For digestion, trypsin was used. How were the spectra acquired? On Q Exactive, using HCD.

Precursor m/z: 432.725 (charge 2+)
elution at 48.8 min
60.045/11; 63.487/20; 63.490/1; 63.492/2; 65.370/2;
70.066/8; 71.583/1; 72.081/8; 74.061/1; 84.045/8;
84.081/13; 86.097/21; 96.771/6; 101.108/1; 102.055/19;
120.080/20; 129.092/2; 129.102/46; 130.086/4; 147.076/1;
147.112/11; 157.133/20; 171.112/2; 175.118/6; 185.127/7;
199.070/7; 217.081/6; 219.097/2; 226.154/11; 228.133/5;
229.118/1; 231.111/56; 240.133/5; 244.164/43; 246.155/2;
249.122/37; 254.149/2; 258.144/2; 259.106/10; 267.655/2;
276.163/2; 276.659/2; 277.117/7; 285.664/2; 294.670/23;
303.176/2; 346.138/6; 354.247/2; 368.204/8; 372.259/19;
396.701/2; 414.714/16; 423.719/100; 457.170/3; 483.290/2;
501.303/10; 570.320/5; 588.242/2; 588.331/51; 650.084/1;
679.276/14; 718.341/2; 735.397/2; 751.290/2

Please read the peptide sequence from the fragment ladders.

Precursor record: m/z 432.725 | charge 2+ | neutral mass 863.435 Da.

With water plus a proton (19.018) as the starting point, the y ladder from the C-terminus reads:
y1 147.112: +128.094 = K
y2 244.164: +97.052 = P
y3 372.259: +128.095 = K
y4 501.303: +129.044 = E
y5 588.331: +87.028 = S
y6 735.397: +147.066 = F
Delta (MH+ - last y): 129.05 = E

For the b series, read from the N-terminus and start from a proton (1.007):
b2 277.117: +276.110 = possibly E + F (order not shown)
b? 718.341: +441.224 = an unresolved gap
Taking water and the last b ion from MH+ leaves 128.09 = K

The peptide matched here is EFSEKPK; its mass is calculated as 863.439 Da.

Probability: 99%
Fragment matches: 60.045 = immonium S; 70.066 = immonium P; 84.045 = immonium E-H2O; 84.081 = immonium K-NH3; 101.108 = immonium K; 102.055 = a1; 120.080 = immonium F; 129.102 = y1-H2O; 130.086 = y1-NH3; 147.112 = y1; 199.070 = internal-SE-H2O; 217.081 = internal-SE; 226.154 = y2-H2O; 240.133 = internal-EK-H2O; 244.164 = y2; 249.122 = a2; 258.144 = internal-EK; 259.106 = b2-H2O; 277.117 = b2; 285.664 = y5-H2O^2; 294.670 = y5^2; 346.138 = b3-H2O; 354.247 = y3-H2O; 368.204 = y6^2; 372.259 = y3; 423.719 = p-H2O^2; 483.290 = y4-H2O; 501.303 = y4; 570.320 = y5-H2O; 588.331 = y5; 718.341 = b6; 735.397 = y6